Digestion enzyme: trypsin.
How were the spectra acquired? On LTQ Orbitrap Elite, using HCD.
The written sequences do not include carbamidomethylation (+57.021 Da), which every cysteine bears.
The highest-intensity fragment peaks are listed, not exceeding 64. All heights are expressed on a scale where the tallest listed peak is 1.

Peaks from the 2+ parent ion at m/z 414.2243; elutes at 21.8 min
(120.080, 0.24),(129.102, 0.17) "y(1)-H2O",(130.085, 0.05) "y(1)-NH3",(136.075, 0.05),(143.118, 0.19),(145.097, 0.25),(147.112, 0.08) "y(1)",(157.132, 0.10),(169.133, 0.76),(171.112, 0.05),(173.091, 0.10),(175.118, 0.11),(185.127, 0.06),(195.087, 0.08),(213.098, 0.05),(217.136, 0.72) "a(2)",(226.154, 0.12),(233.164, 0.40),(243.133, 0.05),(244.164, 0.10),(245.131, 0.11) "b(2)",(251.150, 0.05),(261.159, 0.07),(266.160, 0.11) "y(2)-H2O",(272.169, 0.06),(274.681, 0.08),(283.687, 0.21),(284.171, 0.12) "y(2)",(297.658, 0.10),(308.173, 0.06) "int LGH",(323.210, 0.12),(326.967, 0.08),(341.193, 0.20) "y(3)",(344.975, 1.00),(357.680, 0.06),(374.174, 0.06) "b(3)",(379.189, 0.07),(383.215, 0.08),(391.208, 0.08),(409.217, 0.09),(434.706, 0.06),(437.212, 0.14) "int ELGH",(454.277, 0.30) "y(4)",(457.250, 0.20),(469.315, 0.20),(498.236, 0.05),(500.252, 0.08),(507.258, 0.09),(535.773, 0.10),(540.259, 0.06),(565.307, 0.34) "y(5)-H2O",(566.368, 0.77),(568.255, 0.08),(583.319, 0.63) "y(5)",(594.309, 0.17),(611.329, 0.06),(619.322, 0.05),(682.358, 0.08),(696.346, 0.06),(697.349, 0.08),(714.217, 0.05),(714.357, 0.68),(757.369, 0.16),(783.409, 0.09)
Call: MLELGHK
P(correct): 70%
Other candidates: LMELGHK (prob. 25%)
These differ by one swap of neighbours.
Neutral mass: 826.434 Da